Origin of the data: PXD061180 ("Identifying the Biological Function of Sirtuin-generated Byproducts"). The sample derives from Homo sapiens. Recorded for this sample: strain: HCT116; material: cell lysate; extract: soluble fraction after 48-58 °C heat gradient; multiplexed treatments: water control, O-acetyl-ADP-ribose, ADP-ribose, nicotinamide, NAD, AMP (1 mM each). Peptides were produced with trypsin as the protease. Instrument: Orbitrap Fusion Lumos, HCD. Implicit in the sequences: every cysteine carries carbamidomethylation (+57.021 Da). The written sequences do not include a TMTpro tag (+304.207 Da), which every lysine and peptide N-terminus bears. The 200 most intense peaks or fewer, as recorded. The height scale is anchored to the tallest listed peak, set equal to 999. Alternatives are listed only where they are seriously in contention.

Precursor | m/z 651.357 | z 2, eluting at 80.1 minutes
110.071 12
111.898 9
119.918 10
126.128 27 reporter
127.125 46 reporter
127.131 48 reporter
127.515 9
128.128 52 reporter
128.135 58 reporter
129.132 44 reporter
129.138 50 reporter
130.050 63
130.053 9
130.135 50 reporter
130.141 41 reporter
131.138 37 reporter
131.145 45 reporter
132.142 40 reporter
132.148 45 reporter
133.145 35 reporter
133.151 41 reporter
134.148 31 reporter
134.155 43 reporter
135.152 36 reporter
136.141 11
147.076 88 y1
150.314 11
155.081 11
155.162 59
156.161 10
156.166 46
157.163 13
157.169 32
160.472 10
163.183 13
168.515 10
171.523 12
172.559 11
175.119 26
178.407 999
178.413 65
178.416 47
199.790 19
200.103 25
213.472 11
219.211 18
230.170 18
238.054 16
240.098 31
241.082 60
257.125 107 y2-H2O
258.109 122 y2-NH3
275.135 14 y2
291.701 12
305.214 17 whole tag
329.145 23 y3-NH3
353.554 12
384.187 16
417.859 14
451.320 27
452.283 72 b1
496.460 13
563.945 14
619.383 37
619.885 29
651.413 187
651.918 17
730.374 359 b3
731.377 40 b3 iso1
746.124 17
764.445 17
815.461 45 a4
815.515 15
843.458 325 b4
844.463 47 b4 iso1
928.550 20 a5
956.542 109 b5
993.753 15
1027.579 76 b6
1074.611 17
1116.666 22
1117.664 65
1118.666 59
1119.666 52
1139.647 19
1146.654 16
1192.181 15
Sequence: FYDLLAQQ
Match probability: 0.99
PTMs: only the fixed ones; Elemental formula: C55[13C]7H93N11[15N]2O17; Calculated mass: 1300.6988 Da; Intensity explained: 48%; Bond coverage: 6 of 7; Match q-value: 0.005; Protein's organism: Homo sapiens; Neutral mass: 1300.699 Da; Specificity: one end was not made by the enzyme; Residues the ladder does not order: Y2-D3